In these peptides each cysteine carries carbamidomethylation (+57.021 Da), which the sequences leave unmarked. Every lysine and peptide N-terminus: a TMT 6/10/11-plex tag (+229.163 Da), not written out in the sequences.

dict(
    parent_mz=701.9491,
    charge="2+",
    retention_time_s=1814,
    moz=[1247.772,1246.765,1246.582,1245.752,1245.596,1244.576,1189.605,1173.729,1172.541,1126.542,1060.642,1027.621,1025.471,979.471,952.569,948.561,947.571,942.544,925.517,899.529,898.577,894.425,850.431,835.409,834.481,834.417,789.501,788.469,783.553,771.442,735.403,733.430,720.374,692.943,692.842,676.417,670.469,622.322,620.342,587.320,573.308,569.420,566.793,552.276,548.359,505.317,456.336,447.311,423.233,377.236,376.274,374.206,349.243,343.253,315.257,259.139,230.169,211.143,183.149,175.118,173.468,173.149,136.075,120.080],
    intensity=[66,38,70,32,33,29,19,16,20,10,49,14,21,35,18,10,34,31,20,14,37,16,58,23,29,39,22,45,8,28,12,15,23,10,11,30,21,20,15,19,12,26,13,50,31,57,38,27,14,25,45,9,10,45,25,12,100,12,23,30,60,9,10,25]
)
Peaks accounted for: y1 (376.27); y2 (505.32); y3 (620.34); y4 (733.43); y5 (834.48); y7 (1060.64); b1 (343.25); b2 (456.34); b3 (569.42); b4 (670.47); b5 (783.55); b6 (898.58); b7 (1027.62); a1 (315.26); prec-H2O²⁺ (692.94); intact tag (230.17)
Interpretation: ILLTLDEK (firm)
Modified residues: only the fixed ones
Chemical formula: C59[13C]8H117N11[15N]2O18
Precursor error: -0.9 ppm
Bonds covered: 7 of 7
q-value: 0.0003
Source protein: 40S ribosomal protein s9-like protein (CTHT_0011770, G0S0Z4)
Protein's organism: Chaetomium thermophilum
Order not shown by the fragments: none
Looks chimeric with: FMNLDEFTR, 2+, precursor 701.35. Ions: y1 (175.12); y3 (423.23); y4 (552.28); b3 (622.32); b4 (735.40); b5 (850.43); y7 (894.43); b6 (979.47); y8 (1025.47); b7 (1126.54)

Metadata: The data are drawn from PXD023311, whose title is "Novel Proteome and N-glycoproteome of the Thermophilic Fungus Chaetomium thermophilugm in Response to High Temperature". Organism of origin: Thermochaetoides thermophila. Recorded for this sample: strain: CGMCC 3.17990; material: mycelium; medium: CCM medium; time: 3 days growth; temperature: 30, 50 and 55 °C mixed in one TMT set; fraction: 7. The protein sample was treated with trypsin for digestion. Fragment spectra were generated by HCD and measured on Q Exactive Plus.